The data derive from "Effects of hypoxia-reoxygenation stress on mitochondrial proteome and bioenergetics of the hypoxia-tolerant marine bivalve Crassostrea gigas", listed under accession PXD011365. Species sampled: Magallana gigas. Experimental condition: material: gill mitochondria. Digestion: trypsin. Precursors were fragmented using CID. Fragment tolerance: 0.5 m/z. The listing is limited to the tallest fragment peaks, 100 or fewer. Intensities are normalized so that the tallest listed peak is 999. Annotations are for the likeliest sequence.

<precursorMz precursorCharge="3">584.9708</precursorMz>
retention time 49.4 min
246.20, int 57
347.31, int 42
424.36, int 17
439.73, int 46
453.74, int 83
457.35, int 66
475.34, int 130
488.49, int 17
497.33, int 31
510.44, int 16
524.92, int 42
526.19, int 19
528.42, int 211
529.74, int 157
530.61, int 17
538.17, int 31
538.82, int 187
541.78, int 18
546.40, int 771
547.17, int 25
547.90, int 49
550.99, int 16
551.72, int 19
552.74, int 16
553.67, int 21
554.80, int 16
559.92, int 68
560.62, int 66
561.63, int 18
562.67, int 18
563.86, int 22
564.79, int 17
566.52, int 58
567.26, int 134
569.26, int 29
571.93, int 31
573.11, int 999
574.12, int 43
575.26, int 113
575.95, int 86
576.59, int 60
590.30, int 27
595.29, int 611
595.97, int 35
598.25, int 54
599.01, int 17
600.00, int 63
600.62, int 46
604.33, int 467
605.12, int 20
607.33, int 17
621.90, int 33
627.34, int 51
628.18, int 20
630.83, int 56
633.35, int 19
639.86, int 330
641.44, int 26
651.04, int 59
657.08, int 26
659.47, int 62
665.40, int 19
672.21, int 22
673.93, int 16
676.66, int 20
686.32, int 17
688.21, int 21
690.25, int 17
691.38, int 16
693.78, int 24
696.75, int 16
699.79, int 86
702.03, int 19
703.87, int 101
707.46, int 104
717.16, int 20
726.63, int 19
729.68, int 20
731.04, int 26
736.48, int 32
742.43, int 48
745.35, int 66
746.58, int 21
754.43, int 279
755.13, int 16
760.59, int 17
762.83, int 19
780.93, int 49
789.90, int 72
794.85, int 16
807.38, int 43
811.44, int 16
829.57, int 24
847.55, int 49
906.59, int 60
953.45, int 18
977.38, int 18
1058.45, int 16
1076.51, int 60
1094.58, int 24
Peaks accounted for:
546.40 → y5
595.29 → b12-H2O²⁺
604.33 → b12²⁺ or b6-H2O
639.86 → b13²⁺
754.43 → b15²⁺
528.42 → y5-H2O
538.82 → b11-H2O²⁺
475.34 → y4
703.87 → b14²⁺
453.74 → b9²⁺
659.47 → y6
906.59 → b9
566.52 → y11²⁺
246.20 → y2
847.55 → y8
547.90 → b11²⁺
807.38 → b8
347.31 → y3
736.48 → b7
497.33 → b10²⁺
641.44 → y6-H2O
1094.58 → b11
Possible sequences:
1. DGQAIHNAVSTIAQTAR, probability 99%
PTMs: none | Molecular formula: C72H121N25O26 | Error: -0.5 ppm | Bonds covered: 10 of 16 | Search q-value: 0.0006 | From protein: NADH-ubiquinone oxidoreductase 75 kDa subunit, mitochondrial (CGI_10021398, K1RIT6) | Residues whose order the peaks leave open: D1-H6, A16-R17